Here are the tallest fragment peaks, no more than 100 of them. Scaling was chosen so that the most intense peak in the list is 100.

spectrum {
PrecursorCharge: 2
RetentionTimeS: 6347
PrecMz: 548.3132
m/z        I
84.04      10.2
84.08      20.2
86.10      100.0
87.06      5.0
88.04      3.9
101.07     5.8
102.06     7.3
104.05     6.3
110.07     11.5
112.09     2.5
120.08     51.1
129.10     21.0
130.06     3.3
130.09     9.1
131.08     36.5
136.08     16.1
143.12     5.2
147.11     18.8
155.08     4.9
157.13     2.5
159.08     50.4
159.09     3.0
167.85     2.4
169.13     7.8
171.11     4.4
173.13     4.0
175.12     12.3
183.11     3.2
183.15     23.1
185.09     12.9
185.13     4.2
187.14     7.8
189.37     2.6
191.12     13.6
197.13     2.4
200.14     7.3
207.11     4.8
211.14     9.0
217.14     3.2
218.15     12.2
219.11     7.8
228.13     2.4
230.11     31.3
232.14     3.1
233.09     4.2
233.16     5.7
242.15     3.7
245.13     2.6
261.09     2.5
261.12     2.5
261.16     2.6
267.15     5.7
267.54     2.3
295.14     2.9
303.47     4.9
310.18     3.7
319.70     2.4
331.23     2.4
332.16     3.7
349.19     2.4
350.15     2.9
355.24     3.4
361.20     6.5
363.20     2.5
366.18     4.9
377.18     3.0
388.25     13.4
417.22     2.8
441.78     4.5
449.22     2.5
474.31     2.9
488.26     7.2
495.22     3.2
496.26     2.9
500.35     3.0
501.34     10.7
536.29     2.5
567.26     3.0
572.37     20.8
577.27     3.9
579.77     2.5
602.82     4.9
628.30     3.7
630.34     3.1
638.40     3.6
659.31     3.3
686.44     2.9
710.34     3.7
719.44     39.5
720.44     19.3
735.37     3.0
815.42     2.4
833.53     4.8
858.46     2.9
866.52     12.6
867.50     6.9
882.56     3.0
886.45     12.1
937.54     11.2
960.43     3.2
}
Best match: SAAFFALGLAK (99%)
Monoisotopic mass: 1094.6124 Da
Explained intensity: 61%
Bond coverage: 9 of 10
From protein: 2-succinyl-5-enolpyruvyl-6-hydroxy-3-cyclohexene-1-carboxylate synthase (menD, A0ABN3ZD85)
Taxon: Bacillus atrophaeus
Stretches of unproven order: S1-A2
Marked peaks: 84.08 [imm. K-NH3], 86.10 [imm. L/I], 120.08 [imm. F], 129.10 [y1-H2O], 130.09 [y1-NH3], 131.08 [a2], 143.12 [int. LG-CO], 147.11 [y1], 157.13 [int. AL-CO], 159.08 [b2], 171.11 [int. LG], 185.13 [int. AL], 191.12 [int. AF-CO], 200.14 [y2-H2O], 218.15 [y2], 219.11 [int. AF], 230.11 [b3], 242.15 [int. ALG], 267.15 [int. FF-CO], 295.14 [int. FF], 331.23 [y3], 349.19 [a4], 355.24 [int. ALGL], 366.18 [int. AFF], 377.18 [b4], 388.25 [y4], 501.34 [y5], 572.37 [y6], 577.27 [b6-H2O], 719.44 [y7], 866.52 [y8], 937.54 [y9]

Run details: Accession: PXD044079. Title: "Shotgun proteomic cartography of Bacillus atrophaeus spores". Derived from Bacillus atrophaeus ATCC 9372. Sample details: strain: ATCC 9372; material: spores; extract: SDS-PAGE single band, trypsin digest. Enzyme used for proteolysis: trypsin. Instrument = Q Exactive HF.